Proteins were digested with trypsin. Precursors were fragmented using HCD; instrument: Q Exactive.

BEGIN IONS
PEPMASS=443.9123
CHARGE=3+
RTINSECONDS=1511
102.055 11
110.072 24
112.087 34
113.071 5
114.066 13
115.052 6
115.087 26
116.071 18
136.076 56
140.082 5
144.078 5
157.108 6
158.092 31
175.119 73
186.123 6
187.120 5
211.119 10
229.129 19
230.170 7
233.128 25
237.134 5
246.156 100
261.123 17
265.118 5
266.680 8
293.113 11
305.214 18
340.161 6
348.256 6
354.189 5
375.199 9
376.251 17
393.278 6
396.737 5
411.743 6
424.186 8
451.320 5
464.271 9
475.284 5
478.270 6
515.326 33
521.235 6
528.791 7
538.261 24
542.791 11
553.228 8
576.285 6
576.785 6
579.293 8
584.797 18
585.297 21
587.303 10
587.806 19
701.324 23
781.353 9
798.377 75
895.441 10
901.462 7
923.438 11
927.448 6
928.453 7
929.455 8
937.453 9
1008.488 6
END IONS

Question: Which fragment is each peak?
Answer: [(175.119, "y1 +R"), (246.156, "y2 +A"), (375.199, "y3 +E"), (538.261, "y4 +Y"), (701.324, "y5 +Y"), (798.377, "y6 +P"), (376.251, "b1 +[+304.2071]-A"), (266.680, "b2^2 +R"), (396.737, "b4^2 +PY"), (478.270, "b5^2 +Y"), (542.791, "b6^2 +E"), (157.108, "y1-H2O"), (158.092, "y1-NH3"), (229.129, "y2-NH3"), (521.235, "y4-NH3"), (261.123, "y4-NH3^2"), (781.353, "y6-NH3"), (937.453, "y7-NH3"), (515.326, "b2-NH3"), (348.256, "a1"), (265.118, "internal-YE-CO"), (293.113, "internal-YE"), (424.186, "internal-PYY"), (553.228, "internal-PYYE"), (102.055, "imm. E"), (112.087, "imm. R-NH3"), (136.076, "imm. Y"), (305.214, "intact tag")]

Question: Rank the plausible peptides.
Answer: [+304.2071]-ARPYYEAR
How sure: 99%

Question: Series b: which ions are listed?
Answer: b1, b2, b4, b5 and b6.

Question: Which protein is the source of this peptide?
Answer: SH3 domain-binding protein 5-like (SH3BP5L, Q7L8J4), residues 113 to 120.

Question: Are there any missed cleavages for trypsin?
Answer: No, none.

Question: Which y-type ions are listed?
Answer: y1, y2, y3, y4, y5 and y6.